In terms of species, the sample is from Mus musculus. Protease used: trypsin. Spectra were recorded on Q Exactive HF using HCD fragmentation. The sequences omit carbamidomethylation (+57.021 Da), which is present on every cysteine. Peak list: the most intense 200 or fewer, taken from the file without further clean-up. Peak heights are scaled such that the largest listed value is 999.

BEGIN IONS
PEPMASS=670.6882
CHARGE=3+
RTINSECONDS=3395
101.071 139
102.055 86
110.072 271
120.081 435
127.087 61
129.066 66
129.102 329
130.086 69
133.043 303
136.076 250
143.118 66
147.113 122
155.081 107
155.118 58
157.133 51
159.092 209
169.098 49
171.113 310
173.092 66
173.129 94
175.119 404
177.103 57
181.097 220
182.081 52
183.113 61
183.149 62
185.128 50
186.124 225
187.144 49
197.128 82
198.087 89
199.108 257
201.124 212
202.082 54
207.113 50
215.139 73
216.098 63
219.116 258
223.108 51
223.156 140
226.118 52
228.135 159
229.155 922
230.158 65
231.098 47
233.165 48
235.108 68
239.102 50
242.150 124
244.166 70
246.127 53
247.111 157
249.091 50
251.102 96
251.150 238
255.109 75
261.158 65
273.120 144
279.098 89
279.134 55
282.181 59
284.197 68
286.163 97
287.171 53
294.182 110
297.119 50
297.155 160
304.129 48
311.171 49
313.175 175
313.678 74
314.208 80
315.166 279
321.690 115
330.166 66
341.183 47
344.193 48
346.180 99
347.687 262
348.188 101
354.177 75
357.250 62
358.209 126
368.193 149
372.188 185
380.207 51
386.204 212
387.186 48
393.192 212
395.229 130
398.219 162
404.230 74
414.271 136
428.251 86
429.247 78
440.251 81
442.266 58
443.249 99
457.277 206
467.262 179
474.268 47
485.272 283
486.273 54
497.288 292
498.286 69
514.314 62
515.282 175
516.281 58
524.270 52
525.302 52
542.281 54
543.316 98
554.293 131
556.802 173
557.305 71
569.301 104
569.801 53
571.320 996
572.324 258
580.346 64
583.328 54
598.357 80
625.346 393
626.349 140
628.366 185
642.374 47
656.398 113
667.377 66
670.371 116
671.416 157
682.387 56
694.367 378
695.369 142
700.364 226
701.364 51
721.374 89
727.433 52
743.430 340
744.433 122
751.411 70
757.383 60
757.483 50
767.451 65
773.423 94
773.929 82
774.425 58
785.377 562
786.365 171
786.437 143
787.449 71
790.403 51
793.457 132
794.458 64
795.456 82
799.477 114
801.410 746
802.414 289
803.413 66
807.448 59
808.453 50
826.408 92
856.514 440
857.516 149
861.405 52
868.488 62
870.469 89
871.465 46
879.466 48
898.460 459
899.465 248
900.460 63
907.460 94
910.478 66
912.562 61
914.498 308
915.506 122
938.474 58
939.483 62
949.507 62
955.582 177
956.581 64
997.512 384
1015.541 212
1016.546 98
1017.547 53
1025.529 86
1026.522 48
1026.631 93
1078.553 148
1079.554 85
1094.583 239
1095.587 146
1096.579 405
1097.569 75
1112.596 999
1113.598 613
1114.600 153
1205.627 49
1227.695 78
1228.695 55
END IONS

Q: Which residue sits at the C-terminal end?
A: Arginine [R].

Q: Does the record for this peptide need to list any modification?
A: No reportable modification.

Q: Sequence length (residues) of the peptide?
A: 17 amino acid residues.

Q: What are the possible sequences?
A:
1. HIFVQCLPTITEPAIDR (almost certain, 99%)

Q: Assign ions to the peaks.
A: 175.119 [y1]; 474.268 [y4]; 571.320 [y5]; 286.163 [y5(2+)]; 700.364 [y6]; 801.410 [y7]; 914.498 [y8]; 1015.541 [y9]; 1112.596 [y10]; 556.802 [y10(2+)]; 757.383 [y13(2+)]; 251.150 [b2]; 398.219 [b3]; 497.288 [b4]; 625.346 [b5]; 313.175 [b5(2+)]; 785.377 [b6]; 393.192 [b6(2+)]; 898.460 [b7]; 273.120 [y2-NH3]; 386.204 [y3-NH3]; 554.293 [y5-NH3]; 1094.583 [y10-H2O]; 380.207 [b3-H2O]; 1078.553 [b9-H2O]; 223.156 [a2]; 870.469 [a7]; 157.133 [int(AI-CO)]; 169.098 [int(PA)]; 181.097 [int(PT-H2O)]; 185.128 [int(AI)]; 187.144 [int(TI-CO)]; 197.128 [int(TI-H2O)]; 199.108 [int(PT)]; 215.139 [int(TI)]; 231.098 [int(TE)]; 233.165 [int(IF-CO)]; 261.158 [int(IF)]; 282.181 [int(PAI)]; 542.281 [int(PTITE)]; 101.071 [imm Q]; 102.055 [imm E]; 110.072 [imm H]; 120.081 [imm F]; 133.043 [imm C(cam)]; 313.678 [b5(2+) M+1]; 498.286 [b4 M+1]; 557.305 [y10(2+) M+1]; 572.324 [y5 M+1]; 626.349 [b5 M+1]; 701.364 [y6 M+1]; 802.414 [y7 M+1]; 803.413 [y7 M+2]; 871.465 [a7 M+1]; 899.465 [b7 M+1]; 915.506 [y8 M+1]; 1016.546 [y9 M+1]; 1017.547 [y9 M+2]; 1079.554 [b9-H2O M+1]; 1095.587 [y10-H2O M+1]; 1113.598 [y10 M+1]; 1114.600 [y10 M+2]
Probably mixed in: LGGSAVISLEGKPL, charge 2, m/z 670.89; its peaks: 171.113 [b2]; 228.135 [b3]; 229.155 [y2]; 315.166 [b4]; 357.250 [y3]; 414.271 [y4]; 485.272 [b6]; 543.316 [y5]; 598.357 [b7]; 656.398 [y6]; 743.430 [y7]; 856.514 [y8]; 955.582 [y9]; 1227.695 [y13]